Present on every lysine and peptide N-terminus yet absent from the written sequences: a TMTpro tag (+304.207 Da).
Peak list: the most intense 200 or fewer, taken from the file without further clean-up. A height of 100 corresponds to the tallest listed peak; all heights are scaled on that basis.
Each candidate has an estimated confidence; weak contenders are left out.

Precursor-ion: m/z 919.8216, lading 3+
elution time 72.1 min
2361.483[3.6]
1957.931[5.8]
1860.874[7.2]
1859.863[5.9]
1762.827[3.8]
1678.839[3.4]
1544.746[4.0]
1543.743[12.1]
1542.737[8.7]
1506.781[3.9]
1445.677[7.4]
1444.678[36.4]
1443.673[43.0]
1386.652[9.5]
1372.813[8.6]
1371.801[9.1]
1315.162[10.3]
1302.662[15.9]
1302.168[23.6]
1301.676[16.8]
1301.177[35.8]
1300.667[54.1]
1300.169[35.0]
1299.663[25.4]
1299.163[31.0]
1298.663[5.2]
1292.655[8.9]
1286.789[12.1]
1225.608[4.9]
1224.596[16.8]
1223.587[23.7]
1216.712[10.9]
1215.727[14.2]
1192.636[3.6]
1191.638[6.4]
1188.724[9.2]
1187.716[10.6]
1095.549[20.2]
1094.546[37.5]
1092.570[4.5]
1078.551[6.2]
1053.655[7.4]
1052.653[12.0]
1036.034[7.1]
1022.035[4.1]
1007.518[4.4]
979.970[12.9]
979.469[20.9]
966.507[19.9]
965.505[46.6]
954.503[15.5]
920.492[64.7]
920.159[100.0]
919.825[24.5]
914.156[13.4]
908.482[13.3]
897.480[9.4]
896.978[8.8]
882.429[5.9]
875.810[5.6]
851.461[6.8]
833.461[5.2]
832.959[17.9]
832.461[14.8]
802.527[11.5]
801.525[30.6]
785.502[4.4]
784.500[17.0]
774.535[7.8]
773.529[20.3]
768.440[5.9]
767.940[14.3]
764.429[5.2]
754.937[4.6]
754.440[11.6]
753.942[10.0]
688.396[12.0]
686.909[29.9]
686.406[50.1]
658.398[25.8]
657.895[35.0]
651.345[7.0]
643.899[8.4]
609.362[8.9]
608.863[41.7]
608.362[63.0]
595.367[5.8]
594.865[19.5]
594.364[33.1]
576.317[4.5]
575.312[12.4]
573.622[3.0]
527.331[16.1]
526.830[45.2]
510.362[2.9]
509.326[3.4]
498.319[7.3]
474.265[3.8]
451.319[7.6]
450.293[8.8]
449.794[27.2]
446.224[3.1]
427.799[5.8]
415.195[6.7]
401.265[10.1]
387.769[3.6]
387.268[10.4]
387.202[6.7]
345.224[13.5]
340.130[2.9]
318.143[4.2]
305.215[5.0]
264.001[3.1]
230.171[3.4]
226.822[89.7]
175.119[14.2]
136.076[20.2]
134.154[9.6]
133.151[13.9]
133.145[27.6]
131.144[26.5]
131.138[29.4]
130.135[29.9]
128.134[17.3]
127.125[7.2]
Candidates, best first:
#1 RLVGAPPGYVGYEEGGYLTEAVR (confident)
Modifications: only the fixed ones
Mass error: -1.0 ppm
Explained intensity: 58%
Backbone bonds with an ion: 17 of 22
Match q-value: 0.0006
Measured neutral mass: 2756.443 Da
Peptide ends: one end was not made by the enzyme
Stretches of unproven order: R1-A5, A21-V22
Assigned peaks:
y1 +R	175.119
y3 +AV	345.224
y4 +E	474.265
y5 +T	575.312
y6 +L	688.396
y7 +Y	851.461
y8 +G	908.482
y9 +G	965.505
y10 +E	1094.546
y11 +E	1223.587
y12 +Y	1386.652
y13 +G	1443.673
y14 +V	1542.737
y16 +GY	1762.827
y17 +P	1859.863
b5	801.525
b5++	401.265
b6++ +P	449.794
b7++ +P	498.319
b8 +G	1052.653
b8++	526.830
b9++ +Y	608.362
b10++ +V	657.895
b11 +G	1371.801
b11++	686.406
b12++ +Y	767.940
b13++ +E	832.461
b14++ +E	896.978
b5-NH3	784.500
a5	773.529
precursor+++	919.825
internal PGY	318.143
internal PPGY	415.195
Imm-Y	136.076
whole tag	305.215
reporter ion	127.125
reporter ion	128.134
reporter ion	130.135
reporter ion	131.138
reporter ion	131.144
reporter ion	133.145
reporter ion	133.151
reporter ion	134.154
b6++ isotope	450.293
b8++ isotope	527.331
y5 isotope	576.317
b9++ isotope	608.863
b9++ 2nd isotope	609.362
b10++ isotope	658.398
b11++ isotope	686.909
b12++ isotope	768.440
a5 isotope	774.535
b5-NH3 isotope	785.502
b5 isotope	802.527
b13++ isotope	832.959
b13++ 2nd isotope	833.461
b14++ isotope	897.480
y9 isotope	966.507
b8 isotope	1053.655
y10 isotope	1095.549
y11 isotope	1224.596
y11 2nd isotope	1225.608
b11 isotope	1372.813
y13 isotope	1444.678
y13 2nd isotope	1445.677
y14 isotope	1543.743
y14 2nd isotope	1544.746
y17 isotope	1860.874

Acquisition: The proteins had been digested by trypsin. Spectra were acquired on Orbitrap Fusion Lumos.